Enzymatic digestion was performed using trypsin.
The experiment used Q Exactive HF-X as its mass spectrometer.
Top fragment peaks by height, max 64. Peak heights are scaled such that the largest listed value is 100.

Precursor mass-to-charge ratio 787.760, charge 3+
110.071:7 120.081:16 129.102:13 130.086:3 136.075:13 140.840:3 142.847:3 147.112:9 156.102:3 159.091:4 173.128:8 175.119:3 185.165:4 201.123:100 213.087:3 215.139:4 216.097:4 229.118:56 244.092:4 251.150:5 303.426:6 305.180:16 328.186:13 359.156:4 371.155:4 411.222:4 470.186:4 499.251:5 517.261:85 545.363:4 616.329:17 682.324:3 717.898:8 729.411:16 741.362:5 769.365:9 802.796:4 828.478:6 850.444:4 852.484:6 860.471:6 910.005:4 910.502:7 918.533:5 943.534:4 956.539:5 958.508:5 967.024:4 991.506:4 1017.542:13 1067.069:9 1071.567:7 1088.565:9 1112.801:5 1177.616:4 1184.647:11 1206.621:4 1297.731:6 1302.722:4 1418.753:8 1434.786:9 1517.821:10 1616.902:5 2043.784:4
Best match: DIVTNN(+0.98)GVIHLIDQVLVPDSAK, 0.95
Mods: deamidation on N6 | Chemical formula: C104H173N27O35 | Monoisotopic mass: 2360.2587 Da | Cleavages seen: 16 of 21 | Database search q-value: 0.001 | Measured neutral mass: 2360.258 Da | Order not fixed by the main ion series: D1-I2, G7-I9, P18-D19, S20-A21
What each peak is: a2 at 201.123, y5 at 517.261, b2 at 229.118, y6 at 616.329, y3 at 305.180, y7 at 729.411, y1-H2O at 129.102, b3 at 328.186, y19++ at 1017.542, y11 at 1184.647, y20++ at 1067.069, y1 at 147.112, y13 at 1434.786, y13++ at 717.898, y10 at 1071.567, H immonium at 110.071, y17++ M+1 at 910.502, y8 at 828.478, y16++ at 852.484, y12 at 1297.731, int IH at 251.150, y5-H2O at 499.251, y9 at 956.539, y18-NH3++ at 958.508, y18++ at 967.024, y17++ at 910.005, int PDSA at 371.155, b11 at 1177.616, int TN at 216.097, b4-H2O at 411.222, int DQ at 244.092, y1-NH3 at 130.086, int PD at 213.087